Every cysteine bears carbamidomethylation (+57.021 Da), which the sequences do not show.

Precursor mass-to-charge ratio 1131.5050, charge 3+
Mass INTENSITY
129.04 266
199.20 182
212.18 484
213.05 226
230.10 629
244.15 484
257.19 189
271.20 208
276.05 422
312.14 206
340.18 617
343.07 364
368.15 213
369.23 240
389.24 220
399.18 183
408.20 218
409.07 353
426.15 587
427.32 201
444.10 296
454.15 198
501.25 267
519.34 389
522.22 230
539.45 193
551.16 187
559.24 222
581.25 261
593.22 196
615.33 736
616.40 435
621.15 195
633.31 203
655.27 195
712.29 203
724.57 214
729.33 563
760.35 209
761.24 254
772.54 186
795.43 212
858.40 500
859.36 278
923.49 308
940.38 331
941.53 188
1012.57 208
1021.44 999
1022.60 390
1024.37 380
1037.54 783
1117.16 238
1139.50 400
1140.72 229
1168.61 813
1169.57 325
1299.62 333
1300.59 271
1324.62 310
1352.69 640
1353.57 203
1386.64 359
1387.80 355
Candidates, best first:
#1 KGGNSDSNYTN[Deamidated]GGVPNQNNSSMFYENPEITR - 0.90
PTMs: deamidation on N11
Theoretical neutral mass: 3391.4647 Da
Share of listed intensity explained: 52%
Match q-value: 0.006
Source protein: PAB1-binding protein 1 (PBP1, P53297)
Position in protein: 16-46
Organism: Saccharomyces cerevisiae
Order not shown by the fragments: K1-S5, S7-N8, G12-V14, P15-S20, P27-E28, T30-R31
Fragment ions: 1021.44 y_8, 1168.61 y_9, 615.33 y_5, 1352.69 b_14, 340.18 b_4-NH3, 426.15 b_5-H2O, 729.33 y_6, 858.40 y_7, 276.05 y_2, 1139.50 b_11, 1022.60 y_8 isotope, 1024.37 b_10, 1386.64 y_11, 1387.80 y_11 isotope, 1299.62 y_10, 1169.57 y_9 isotope, 923.49 b_9, 444.10 b_5, 859.36 y_7 isotope, 1300.59 y_10 isotope, 501.25 y_4-NH3, 559.24 b_6, 389.24 y_3, 760.35 b_8, 1353.57 b_14 isotope, 712.29 y_6-NH3, 427.32 b_5-H2O isotope

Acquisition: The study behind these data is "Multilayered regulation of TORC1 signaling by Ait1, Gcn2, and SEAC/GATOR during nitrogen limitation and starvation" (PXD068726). The analysed material came from Saccharomyces cerevisiae. Enzyme used for proteolysis: trypsin. Run on Orbitrap Fusion Lumos. Fragments were measured at unit resolution, so match them within 0.5 m/z.